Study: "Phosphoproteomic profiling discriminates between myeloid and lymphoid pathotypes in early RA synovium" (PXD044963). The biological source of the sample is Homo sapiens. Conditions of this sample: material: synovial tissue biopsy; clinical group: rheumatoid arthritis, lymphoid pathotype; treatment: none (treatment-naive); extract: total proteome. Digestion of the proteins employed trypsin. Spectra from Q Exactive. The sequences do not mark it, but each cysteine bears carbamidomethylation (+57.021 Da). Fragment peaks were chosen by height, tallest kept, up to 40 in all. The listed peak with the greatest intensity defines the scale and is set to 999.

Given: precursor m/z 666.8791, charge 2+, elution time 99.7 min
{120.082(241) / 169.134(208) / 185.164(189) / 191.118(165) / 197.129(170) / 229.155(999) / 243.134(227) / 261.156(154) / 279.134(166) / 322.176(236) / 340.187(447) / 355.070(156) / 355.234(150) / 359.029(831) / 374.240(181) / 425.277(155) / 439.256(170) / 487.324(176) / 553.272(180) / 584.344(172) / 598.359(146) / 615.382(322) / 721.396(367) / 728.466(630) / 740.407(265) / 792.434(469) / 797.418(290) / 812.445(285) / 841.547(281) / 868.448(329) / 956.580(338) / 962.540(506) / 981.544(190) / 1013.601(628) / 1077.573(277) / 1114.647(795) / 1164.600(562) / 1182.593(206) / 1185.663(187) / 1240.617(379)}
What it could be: {"FATGDIIQIINK": "99%"}
Mods: none; Monoisotopic mass: 1331.7449 Da; Backbone bonds with an ion: 9 of 11; Observed mass: 1331.744 Da; Residues the ladder does not order: F1-A2, N11-K12
Annotated peaks: {"120.082": "immonium F", "191.118": "a2", "261.156": "y2", "355.234": "internal IIQ", "374.240": "y3", "487.324": "y4", "584.344": "y11-H2O++", "598.359": "y5-NH3", "615.382": "y5", "728.466": "y6", "841.547": "y7", "956.580": "y8", "1013.601": "y9", "1114.647": "y10"}